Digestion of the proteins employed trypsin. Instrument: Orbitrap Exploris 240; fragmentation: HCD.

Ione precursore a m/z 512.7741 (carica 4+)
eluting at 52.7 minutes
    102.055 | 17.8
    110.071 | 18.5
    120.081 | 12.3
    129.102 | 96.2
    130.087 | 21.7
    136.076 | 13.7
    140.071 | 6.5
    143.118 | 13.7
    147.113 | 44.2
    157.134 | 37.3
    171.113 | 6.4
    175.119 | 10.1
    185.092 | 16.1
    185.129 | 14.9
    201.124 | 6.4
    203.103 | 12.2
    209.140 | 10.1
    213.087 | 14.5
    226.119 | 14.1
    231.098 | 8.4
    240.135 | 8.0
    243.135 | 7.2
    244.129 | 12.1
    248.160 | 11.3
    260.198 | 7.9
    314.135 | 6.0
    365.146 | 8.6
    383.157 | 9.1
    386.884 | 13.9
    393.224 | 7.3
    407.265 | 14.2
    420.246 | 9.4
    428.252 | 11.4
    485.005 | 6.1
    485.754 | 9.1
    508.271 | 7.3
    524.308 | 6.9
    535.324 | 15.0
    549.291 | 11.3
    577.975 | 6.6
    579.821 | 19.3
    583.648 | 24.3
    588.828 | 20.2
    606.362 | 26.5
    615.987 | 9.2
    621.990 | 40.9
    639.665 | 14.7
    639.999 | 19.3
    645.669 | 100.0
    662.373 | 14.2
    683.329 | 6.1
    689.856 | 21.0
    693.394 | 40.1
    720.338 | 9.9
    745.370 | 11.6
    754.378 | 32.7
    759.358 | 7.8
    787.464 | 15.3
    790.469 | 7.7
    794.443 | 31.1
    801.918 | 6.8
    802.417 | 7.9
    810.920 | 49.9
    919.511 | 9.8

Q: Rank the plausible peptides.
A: LADKLESDEKEKIETATK [99%]

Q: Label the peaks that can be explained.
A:
y1: 147.11
y2: 248.16
y4: 420.25
y5: 549.29
y6: 662.37
y7: 790.47
y8: 919.51
y9++: 524.31
y10++: 588.83
y12++: 689.86
y13++: 754.38
y14++: 810.92
y15+++: 583.65
y16+++: 621.99
y17+++: 645.67
b2: 185.13
b4: 428.25
y1-H2O: 129.10
y1-NH3: 130.09
y10-H2O++: 579.82
y13-H2O++: 745.37
y14-H2O++: 801.92
a2: 157.13
precursor-H2O++++: 508.27
int ET-CO: 203.10
int ET-H2O: 213.09
int ET: 231.10
int LE: 243.14
int DK: 244.13
imm E: 102.06
y14-H2O++ isotope: 802.42

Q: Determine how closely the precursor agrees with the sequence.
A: Since the calculated m/z is 512.7744, the error works out to -0.6 ppm.

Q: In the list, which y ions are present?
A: y1, y2, y4, y5, y6, y7, y8, y9, y10, y12, y13, y14, y15, y16 and y17.

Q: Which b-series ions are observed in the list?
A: b2 and b4.